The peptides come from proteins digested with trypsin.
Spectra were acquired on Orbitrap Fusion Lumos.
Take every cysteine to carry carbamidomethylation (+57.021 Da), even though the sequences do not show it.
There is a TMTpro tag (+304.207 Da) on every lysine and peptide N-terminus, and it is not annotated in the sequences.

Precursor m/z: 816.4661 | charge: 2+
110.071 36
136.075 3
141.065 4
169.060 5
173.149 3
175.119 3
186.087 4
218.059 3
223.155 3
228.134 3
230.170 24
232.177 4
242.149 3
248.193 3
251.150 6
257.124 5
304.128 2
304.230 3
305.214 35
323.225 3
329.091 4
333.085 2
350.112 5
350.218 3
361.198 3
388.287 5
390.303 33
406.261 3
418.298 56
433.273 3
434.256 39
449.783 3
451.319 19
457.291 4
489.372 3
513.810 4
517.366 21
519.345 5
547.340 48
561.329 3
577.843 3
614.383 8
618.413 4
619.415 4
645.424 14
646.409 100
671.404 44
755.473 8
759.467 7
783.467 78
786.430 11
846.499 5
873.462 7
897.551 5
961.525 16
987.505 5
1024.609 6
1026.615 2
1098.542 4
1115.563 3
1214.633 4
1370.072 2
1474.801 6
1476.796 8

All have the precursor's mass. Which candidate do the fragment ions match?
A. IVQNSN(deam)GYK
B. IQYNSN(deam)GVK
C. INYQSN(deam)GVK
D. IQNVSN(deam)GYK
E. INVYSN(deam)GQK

Select A (IVQNSN(deam)GYK). Matched b and y ion counts: 14 for A, 3 for B, 3 for C, 10 for D and 3 for E.

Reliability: confident
Annotation: 136.075 = Imm-Y, 305.214 = tag ion, 390.303 = a(1), 418.298 = b(1), 451.319 = y(1), 489.372 = a(2), 517.366 = b(2), 614.383 = y(2), 645.424 = b(3), 671.404 = y(3), 759.467 = b(4), 786.430 = y(4), 846.499 = b(5), 873.462 = y(5), 961.525 = b(6), 987.505 = y(6), 1098.542 = y(7)-NH3, 1115.563 = y(7), 1214.633 = y(8)